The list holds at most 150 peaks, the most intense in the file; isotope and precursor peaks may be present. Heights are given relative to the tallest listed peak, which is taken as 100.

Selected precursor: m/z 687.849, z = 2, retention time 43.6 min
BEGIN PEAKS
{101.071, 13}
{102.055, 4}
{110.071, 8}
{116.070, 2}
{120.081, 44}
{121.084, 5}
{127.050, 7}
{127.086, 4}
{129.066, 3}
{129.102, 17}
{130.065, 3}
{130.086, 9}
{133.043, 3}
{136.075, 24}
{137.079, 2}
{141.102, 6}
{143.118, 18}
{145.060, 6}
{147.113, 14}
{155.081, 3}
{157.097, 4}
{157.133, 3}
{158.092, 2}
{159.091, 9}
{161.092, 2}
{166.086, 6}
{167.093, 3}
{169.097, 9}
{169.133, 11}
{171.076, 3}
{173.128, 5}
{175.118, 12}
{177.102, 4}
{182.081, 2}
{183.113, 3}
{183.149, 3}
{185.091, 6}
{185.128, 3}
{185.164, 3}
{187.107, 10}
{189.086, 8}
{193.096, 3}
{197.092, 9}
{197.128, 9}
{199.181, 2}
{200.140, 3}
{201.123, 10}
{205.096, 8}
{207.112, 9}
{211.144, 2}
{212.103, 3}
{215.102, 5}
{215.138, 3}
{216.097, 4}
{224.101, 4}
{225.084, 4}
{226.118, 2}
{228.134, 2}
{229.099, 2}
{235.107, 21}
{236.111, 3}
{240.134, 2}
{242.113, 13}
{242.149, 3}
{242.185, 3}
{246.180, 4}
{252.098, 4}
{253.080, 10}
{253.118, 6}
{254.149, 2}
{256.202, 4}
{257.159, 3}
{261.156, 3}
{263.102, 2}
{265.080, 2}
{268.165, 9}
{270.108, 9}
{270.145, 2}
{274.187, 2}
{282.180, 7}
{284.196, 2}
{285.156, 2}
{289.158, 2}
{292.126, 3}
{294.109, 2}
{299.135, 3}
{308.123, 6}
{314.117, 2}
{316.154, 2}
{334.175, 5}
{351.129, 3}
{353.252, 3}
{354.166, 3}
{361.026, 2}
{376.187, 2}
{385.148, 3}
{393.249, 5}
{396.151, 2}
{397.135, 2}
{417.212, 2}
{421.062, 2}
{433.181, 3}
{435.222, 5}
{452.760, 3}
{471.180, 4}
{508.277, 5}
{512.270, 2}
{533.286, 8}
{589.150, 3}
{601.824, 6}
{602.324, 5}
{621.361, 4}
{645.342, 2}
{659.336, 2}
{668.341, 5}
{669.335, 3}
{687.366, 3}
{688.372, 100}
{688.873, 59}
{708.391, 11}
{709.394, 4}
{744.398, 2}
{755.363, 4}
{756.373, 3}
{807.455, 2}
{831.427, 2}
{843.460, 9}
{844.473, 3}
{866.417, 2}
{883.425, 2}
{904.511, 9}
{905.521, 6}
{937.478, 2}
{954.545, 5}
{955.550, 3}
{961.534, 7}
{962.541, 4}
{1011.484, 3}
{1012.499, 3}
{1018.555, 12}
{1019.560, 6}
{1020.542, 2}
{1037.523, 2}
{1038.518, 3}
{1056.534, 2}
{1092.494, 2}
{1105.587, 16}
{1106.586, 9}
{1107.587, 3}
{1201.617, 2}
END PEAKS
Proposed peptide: (+57.02)-DPSGGPVSLDFVK
Reliability: toss-up, 60%
Could also be: D(+57.02)PSGGPVSLDFVK (long shot, 30%)
Measured neutral mass: 1373.683 Da
Ions assigned for the first candidate: 147.113 y1, 246.180 y2, 393.249 y3, 508.277 y4, 621.361 y5, 708.391 y6, 807.455 y7, 904.511 y8, 452.760 y8 2+, 961.534 y9, 1018.555 y10, 1105.587 y11, 601.824 y12 2+, 270.108 b2, 471.180 b5, 129.102 y1-H2O, 130.086 y1-NH3, 252.098 b2-H2O, 396.151 b4-H2O, 145.060 a1, 242.113 a2, 212.103 int(GGP), 254.149 int(GPV), 299.135 int(PSGG), 376.187 int(LDF), 512.270 int(PVSLD), 659.336 int(PVSLDF), 120.081 imm F, 121.084 imm F 13C, 602.324 y12 2+ 13C, 709.394 y6 13C, 905.521 y8 13C, 962.541 y9 13C, 1019.560 y10 13C, 1106.586 y11 13C, 1107.587 y11 13C2

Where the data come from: Sample details: genotype: wild type; material: liver. The digestion used trypsin. MS2 fragmentation method: HCD.